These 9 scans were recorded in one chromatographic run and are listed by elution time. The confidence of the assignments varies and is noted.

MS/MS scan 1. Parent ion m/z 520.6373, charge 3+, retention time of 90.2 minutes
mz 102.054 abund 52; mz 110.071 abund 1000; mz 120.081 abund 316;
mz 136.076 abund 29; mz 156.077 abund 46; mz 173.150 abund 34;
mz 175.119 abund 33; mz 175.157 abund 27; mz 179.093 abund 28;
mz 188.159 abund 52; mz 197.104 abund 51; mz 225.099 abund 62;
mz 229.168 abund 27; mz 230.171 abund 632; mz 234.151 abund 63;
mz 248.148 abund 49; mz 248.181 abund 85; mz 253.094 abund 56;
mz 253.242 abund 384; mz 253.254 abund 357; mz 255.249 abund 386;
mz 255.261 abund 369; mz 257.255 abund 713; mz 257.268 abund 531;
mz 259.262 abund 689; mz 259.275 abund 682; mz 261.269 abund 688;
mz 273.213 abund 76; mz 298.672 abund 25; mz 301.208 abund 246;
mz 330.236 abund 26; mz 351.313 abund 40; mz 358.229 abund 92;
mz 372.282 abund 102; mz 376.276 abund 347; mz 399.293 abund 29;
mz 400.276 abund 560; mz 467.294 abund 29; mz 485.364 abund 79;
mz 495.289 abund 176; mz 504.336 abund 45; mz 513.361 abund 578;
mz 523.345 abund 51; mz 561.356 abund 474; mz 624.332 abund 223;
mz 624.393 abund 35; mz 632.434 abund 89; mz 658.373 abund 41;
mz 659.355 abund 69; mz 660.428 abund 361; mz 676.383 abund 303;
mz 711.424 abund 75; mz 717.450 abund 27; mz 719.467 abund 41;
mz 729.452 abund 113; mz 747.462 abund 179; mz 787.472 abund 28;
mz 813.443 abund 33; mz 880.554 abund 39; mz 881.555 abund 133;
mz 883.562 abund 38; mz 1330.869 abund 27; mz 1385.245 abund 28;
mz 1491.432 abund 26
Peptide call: [TMT6plex]-AVLFSHN[Deamidated]GQK[TMT6plex]
Certainty: 99%
Assigned peaks: 110.071: imm(H) | 230.171: intact tag | 513.361: b3 | 400.276: b2 | 561.356: y3 | 660.428: b4 | 376.276: y1 | 120.081: imm(F) | 676.383: y4 | 301.208: b1 | 747.462: b5 | 729.452: b5-H2O | 372.282: a2 | 632.434: a4 | 485.364: a3 | 273.213: a1 | 659.355: y4-NH3 | 504.336: y2 | 658.373: y4-H2O | 719.467: a5 | 813.443: y5

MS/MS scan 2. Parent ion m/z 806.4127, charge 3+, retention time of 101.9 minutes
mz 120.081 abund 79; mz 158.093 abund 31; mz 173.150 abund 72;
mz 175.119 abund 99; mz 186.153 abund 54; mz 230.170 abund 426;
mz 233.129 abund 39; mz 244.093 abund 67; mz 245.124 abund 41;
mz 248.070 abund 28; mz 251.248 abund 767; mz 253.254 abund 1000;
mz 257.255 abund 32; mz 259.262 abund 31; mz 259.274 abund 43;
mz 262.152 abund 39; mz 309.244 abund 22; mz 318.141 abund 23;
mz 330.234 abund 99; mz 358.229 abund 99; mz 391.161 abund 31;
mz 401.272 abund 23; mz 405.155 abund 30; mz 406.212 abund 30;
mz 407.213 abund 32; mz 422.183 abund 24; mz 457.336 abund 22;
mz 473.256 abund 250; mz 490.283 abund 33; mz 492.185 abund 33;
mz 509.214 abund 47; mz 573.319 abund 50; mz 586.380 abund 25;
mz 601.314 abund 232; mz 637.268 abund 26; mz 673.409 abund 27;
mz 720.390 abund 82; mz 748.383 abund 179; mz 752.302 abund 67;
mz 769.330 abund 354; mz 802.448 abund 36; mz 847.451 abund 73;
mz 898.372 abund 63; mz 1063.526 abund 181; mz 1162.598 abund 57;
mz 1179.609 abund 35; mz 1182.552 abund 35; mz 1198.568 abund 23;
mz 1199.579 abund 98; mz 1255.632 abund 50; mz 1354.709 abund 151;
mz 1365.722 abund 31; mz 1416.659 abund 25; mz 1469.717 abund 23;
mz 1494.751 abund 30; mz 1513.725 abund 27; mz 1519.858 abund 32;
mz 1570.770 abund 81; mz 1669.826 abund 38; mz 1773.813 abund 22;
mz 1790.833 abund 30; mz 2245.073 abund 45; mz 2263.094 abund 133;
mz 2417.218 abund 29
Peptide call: [TMT6plex]-QDQFVTDVK[TMT6plex]EPYSC[Carbamidomethyl]SR
Certainty: 75%
Assigned peaks: 230.170: intact tag | 769.330: y6 | 473.256: b2 | 601.314: b3 | 1063.526: b7 | 748.383: b4 | 1354.709: y9 | 175.119: y1 | 358.229: b1 | 330.234: a1 | 720.390: a4 | 1570.770: y11 | 120.081: imm(F) | 847.451: b5 | 752.302: y6-NH3 | 244.093: internal DQ | 898.372: y7 | 1162.598: b8 | 1255.632: y8 | 573.319: a3 | 509.214: y4 | 245.124: y2-NH3 | 262.152: y2 | 492.185: y4-NH3 | 1519.858: b9 | 391.161: internal DQF | 158.093: y1-NH3 | 405.155: y3-NH3 | 2417.218: precursor | 248.070: internal SC[Carbamidomethyl] | 673.409: internal TDVK[TMT6plex] | 586.380: internal VK[TMT6plex]E | 422.183: y3 | 1469.717: y10 | 457.336: internal VK[TMT6plex]

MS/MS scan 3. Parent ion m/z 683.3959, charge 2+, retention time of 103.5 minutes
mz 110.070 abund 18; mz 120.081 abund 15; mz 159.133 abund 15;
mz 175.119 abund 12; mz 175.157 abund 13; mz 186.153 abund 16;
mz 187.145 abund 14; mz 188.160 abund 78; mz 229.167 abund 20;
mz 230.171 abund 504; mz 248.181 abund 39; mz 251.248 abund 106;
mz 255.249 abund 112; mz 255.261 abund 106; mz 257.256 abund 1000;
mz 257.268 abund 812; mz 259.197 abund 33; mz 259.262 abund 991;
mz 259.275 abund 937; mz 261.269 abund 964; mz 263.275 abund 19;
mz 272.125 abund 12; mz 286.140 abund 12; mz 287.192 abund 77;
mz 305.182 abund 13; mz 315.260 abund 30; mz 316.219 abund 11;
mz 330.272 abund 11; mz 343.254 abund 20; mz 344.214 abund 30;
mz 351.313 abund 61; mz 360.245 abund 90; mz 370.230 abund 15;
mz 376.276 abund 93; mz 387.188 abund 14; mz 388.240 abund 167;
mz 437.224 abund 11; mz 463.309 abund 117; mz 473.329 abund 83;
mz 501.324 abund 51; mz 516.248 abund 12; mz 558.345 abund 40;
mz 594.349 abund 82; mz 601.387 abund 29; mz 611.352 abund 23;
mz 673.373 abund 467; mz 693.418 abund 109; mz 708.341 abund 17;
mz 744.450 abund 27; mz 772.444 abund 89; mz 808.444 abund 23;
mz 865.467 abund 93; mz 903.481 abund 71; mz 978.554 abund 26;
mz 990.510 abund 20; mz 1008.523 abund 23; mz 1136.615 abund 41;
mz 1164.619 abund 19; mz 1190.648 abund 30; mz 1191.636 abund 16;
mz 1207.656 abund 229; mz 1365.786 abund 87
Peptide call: [TMT6plex]-GTIGDVMSK[TMT6plex]
Certainty: 75%
Assigned peaks: 230.171: intact tag | 673.373: b5 | 388.240: b2 | 463.309: y2 | 693.418: y4 | 376.276: y1 | 865.467: y6 | 360.245: a2 | 772.444: b6 | 1365.786: precursor | 473.329: a3 | 594.349: y3 | 287.192: b1 | 903.481: b7 | 501.324: b3 | 558.345: b4 | 259.197: a1 | 744.450: a6 | 978.554: y7 | 808.444: y5 | 990.510: b8 | 370.230: b2-H2O | 387.188: internal TIGD | 286.140: internal IGD | 272.125: internal GDV

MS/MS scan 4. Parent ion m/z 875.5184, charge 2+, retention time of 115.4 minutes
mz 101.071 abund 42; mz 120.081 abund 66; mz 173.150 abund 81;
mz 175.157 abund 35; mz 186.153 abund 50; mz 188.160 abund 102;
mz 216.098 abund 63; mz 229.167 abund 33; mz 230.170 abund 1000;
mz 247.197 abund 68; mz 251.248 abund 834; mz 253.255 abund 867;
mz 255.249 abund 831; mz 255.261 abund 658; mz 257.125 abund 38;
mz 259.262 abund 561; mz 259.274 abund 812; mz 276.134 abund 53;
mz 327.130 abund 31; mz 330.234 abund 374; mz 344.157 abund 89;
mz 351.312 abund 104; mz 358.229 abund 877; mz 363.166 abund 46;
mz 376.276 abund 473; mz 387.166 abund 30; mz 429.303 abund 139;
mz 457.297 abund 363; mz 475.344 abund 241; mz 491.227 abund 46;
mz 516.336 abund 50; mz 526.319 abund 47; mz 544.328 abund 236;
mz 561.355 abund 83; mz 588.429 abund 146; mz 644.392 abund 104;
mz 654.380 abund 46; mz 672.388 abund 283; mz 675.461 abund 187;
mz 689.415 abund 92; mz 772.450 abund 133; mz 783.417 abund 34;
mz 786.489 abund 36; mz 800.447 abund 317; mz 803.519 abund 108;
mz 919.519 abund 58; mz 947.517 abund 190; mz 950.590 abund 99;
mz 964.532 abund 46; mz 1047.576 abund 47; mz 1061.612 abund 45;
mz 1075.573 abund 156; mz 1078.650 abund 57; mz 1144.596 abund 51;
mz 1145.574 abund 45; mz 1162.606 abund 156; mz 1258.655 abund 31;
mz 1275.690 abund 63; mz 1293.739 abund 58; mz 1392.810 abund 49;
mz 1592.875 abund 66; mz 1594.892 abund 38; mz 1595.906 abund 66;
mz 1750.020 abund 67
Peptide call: [TMT6plex]-QVSQQFQSLVK[TMT6plex]
Certainty: 75%
Assigned peaks: 230.170: intact tag | 358.229: b1 | 376.276: y1 | 330.234: a1 | 457.297: b2 | 800.447: b5 | 672.388: b4 | 475.344: y2 | 544.328: b3 | 947.517: b6 | 675.461: y4 | 1075.573: b7 | 1162.606: b8 | 588.429: y3 | 429.303: a2 | 772.450: a5 | 803.519: y5 | 644.392: a4 | 950.590: y6 | 344.157: internal SQQ | 1750.020: precursor | 120.081: imm(F) | 1275.690: b9 | 216.098: internal SQ | 1293.739: y9 | 919.519: a6 | 1078.650: y7 | 276.134: internal QF | 1144.596: b8-H2O | 516.336: a3 | 1392.810: y10 | 526.319: b3-H2O | 1047.576: a7 | 654.380: b4-H2O | 491.227: internal SQQF | 363.166: internal FQS | 1061.612: y7-NH3 | 1145.574: b8-NH3 | 101.071: imm(Q) | 257.125: internal QQ | 786.489: y5-NH3 | 783.417: b5-NH3 | 1258.655: b9-NH3

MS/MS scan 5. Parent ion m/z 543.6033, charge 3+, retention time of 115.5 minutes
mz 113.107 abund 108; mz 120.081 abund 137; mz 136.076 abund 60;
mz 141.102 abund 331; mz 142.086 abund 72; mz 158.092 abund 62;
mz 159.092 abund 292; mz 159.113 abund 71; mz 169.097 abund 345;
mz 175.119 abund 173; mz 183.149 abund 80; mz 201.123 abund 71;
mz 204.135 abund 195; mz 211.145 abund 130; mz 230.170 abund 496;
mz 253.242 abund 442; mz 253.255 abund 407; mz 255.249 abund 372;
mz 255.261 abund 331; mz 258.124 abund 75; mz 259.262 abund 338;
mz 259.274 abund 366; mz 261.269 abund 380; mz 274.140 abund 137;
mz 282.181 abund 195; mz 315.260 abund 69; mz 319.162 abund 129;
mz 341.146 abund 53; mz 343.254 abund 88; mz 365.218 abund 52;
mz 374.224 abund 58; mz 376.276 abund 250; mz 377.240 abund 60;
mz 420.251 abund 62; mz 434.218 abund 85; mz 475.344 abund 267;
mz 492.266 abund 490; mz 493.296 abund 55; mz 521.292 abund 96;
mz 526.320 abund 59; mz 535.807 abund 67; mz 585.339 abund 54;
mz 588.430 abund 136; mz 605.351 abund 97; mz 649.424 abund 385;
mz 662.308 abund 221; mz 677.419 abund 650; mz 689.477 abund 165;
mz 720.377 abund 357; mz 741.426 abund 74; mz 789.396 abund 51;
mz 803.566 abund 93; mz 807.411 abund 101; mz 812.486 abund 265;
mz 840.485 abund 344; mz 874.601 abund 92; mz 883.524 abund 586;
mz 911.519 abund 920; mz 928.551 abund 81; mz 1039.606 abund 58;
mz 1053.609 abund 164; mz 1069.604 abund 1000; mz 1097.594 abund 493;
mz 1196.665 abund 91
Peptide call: [TMT6plex]-FDIDSSMAVQMR
Certainty: 40%
Assigned peaks: 230.170: intact tag | 492.266: b2 | 720.377: b4 | 175.119: y1 | 120.081: imm(F) | 807.411: b5 | 605.351: b3 | 434.218: y3 | 158.092: y1-NH3 | 377.240: b1 | 789.396: b5-H2O

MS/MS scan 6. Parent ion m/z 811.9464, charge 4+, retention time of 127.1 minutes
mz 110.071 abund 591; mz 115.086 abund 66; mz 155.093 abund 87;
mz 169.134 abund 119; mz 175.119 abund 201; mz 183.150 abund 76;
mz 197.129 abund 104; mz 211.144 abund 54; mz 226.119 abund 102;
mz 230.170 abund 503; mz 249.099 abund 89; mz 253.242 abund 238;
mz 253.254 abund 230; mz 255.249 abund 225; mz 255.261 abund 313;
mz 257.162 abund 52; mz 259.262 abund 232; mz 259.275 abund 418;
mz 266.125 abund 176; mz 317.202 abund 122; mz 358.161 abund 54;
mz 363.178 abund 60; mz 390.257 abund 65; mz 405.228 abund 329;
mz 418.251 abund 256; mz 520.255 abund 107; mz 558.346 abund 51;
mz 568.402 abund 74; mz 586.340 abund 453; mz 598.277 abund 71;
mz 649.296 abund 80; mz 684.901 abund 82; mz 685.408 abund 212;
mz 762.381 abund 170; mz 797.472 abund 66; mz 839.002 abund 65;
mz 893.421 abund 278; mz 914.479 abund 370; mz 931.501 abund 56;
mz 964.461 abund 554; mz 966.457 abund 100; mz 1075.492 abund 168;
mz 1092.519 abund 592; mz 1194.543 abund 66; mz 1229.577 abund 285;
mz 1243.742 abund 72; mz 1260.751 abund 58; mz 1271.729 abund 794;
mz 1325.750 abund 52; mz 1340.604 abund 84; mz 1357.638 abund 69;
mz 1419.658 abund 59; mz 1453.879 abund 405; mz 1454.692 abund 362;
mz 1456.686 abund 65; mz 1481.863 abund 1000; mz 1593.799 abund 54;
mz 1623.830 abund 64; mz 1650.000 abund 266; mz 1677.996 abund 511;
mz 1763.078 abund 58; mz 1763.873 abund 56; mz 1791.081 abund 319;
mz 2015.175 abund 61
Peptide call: [TMT6plex]-STPAVGGDK[TMT6plex]PLPVLPQHQAMIEDMVR
Certainty: 99%
Assigned peaks: 1481.863: b11 | 1271.729: b9 | 1092.519: y9 | 110.071: imm(H) | 964.461: y8 | 1677.996: b13 | 230.170: intact tag | 586.340: b4 | 1453.879: a11 | 914.479: b8 | 1454.692: y12 | 405.228: y3 | 1791.081: b14 | 1229.577: y10 | 893.421: y7 | 1650.000: a13 | 418.251: b2 | 685.408: b5 | 175.119: y1 | 266.125: internal QH | 762.381: y6 | 1075.492: y9-NH3 | 317.202: b1 | 169.134: internal PV-CO | 520.255: y4 | 197.129: internal PV | 226.119: internal PQ | 1340.604: y11-NH3 | 684.901: b10²⁺ | 649.296: y5 | 183.150: internal PL-CO | 568.402: internal K[TMT6plex]PL | 1243.742: a9 | 1357.638: y11 | 390.257: a2 | 363.178: internal PQH | 1763.078: a14 | 211.144: internal PL | 358.161: internal IED | 257.162: y2-NH3 | 558.346: a4

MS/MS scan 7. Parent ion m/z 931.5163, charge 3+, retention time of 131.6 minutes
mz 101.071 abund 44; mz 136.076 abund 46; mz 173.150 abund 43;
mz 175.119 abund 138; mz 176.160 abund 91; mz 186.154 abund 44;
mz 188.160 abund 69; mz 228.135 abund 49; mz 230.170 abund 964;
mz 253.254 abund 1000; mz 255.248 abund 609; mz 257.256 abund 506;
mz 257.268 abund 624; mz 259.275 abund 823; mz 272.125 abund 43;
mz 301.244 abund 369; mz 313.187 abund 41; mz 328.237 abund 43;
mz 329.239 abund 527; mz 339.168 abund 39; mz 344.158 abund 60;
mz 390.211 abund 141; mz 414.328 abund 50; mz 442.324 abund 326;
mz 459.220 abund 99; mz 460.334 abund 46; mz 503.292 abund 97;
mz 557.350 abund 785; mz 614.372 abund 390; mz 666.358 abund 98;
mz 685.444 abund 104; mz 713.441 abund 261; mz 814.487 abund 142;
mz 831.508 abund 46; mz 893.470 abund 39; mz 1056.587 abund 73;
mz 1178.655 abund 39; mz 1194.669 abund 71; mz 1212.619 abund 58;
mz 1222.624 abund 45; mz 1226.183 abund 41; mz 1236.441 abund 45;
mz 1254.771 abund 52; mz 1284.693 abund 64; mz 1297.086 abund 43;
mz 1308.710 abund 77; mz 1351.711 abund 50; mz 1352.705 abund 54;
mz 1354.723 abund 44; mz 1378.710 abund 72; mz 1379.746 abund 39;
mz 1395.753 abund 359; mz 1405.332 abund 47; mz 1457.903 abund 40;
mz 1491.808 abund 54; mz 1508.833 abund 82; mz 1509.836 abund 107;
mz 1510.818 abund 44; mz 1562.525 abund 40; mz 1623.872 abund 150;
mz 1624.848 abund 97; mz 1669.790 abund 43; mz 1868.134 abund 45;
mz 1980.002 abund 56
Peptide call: [TMT6plex]-VLN[Deamidated]GVTQNLDISNGNK[TMT6plex]YIGGTR
Certainty: 99%
Assigned peaks: 230.170: intact tag | 557.350: b3 | 329.239: b1 | 614.372: b4 | 301.244: a1 | 1395.753: y11 | 442.324: b2 | 713.441: b5 | 1623.872: y13 | 814.487: b6 | 390.211: y4 | 175.119: y1 | 1509.836: y12 M+1 | 685.444: a5 | 666.358: y6 | 503.292: y5 | 1508.833: y12 | 1308.710: y10 | 1056.587: b8 | 1378.710: y11-NH3 | 1194.669: y9 | 1284.693: b10 | 344.158: internal TQN | 1491.808: y12-NH3 | 414.328: a2 | 228.135: internal NL | 136.076: imm(Y) | 101.071: imm(Q) | 272.125: internal N[Deamidated]GV

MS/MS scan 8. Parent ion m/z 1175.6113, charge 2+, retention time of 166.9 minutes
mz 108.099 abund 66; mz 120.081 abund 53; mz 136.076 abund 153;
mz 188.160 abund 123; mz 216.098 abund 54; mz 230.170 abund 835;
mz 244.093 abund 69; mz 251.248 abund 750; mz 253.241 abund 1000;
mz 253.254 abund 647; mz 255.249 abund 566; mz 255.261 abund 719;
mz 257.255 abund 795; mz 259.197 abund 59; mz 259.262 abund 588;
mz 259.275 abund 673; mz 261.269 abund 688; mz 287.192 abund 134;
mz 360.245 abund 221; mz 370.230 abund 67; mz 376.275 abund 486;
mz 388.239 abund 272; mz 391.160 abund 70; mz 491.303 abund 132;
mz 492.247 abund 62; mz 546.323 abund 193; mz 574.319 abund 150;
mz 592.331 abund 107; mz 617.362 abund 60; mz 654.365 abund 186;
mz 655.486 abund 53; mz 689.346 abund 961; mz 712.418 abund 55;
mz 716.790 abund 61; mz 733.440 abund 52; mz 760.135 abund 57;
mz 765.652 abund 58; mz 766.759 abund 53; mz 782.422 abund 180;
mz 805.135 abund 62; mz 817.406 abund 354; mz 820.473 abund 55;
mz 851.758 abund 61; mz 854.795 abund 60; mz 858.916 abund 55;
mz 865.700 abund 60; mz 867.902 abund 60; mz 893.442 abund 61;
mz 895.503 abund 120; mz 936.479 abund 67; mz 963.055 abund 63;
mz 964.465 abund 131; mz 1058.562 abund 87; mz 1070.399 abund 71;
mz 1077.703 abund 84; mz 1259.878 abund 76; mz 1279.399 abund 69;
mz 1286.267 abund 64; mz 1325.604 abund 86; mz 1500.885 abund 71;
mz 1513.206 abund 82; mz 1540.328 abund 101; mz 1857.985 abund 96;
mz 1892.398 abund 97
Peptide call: [TMT6plex]-GTWN[Deamidated]QFLSGAYLQYDK[TMT6plex]
Certainty: 99%
Assigned peaks: 689.346: b4 | 230.170: intact tag | 376.275: y1 | 817.406: b5 | 388.239: b2 | 360.245: a2 | 546.323: a3 | 654.365: y3 | 782.422: y4 | 136.076: imm(Y) | 574.319: b3 | 287.192: b1 | 491.303: y2 | 964.465: b6 | 895.503: y5 | 1058.562: y6 | 391.160: internal N[Deamidated]QF | 936.479: a6 | 370.230: b2-H2O | 259.197: a1 | 216.098: internal SGA | 120.081: imm(F)

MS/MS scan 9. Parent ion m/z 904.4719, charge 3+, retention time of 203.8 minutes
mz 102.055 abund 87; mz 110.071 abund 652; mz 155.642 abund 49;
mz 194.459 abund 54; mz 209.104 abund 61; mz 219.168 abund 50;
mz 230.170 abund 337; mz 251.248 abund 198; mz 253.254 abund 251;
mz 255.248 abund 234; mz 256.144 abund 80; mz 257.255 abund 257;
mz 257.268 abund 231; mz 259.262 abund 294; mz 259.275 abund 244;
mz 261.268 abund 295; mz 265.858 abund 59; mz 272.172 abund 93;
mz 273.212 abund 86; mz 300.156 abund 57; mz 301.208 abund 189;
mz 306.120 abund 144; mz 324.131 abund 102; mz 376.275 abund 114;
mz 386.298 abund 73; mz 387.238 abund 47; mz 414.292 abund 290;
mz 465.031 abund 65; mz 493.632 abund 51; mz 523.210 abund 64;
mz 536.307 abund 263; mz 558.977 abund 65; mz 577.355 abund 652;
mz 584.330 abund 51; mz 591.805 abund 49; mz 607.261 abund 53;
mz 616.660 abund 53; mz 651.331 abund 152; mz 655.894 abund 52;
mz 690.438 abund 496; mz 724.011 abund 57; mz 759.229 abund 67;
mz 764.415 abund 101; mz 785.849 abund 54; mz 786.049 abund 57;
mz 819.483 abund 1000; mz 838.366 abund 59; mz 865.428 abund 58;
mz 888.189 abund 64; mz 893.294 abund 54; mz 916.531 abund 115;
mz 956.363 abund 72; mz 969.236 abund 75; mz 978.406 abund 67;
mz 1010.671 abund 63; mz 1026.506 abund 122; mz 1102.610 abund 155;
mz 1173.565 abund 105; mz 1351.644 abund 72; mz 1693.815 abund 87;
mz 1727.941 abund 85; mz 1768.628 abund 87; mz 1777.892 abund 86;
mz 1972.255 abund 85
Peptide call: [TMT6plex]-AIYLEPWHADIFDFLDC[Carbamidomethyl]K[TMT6plex]
Certainty: 99%
Assigned peaks: 819.483: b5 | 577.355: b3 | 110.071: imm(H) | 690.438: b4 | 230.170: intact tag | 414.292: b2 | 536.307: y2 | 301.208: b1 | 1102.610: b7 | 651.331: y3 | 1026.506: y6 | 916.531: b6 | 376.275: y1 | 1173.565: y7 | 324.131: internal HAD | 764.415: y4 | 102.055: imm(E) | 273.212: a1 | 386.298: a2 | 209.104: internal HA | 300.156: internal ADI | 607.261: internal PWHAD

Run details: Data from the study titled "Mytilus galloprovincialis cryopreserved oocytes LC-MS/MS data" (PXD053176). The material is from Mytilus galloprovincialis. Recorded for this sample: material: oocytes; multiplexed conditions: seawater control, DMSO 1.5 M, ethylene glycol 1.5 M, each cryoprotectant with flash freezing or monitored slow freezing; fraction: 6. Protease for the digest: trypsin. The mass spectrometer used for acquisition was LTQ Orbitrap Elite.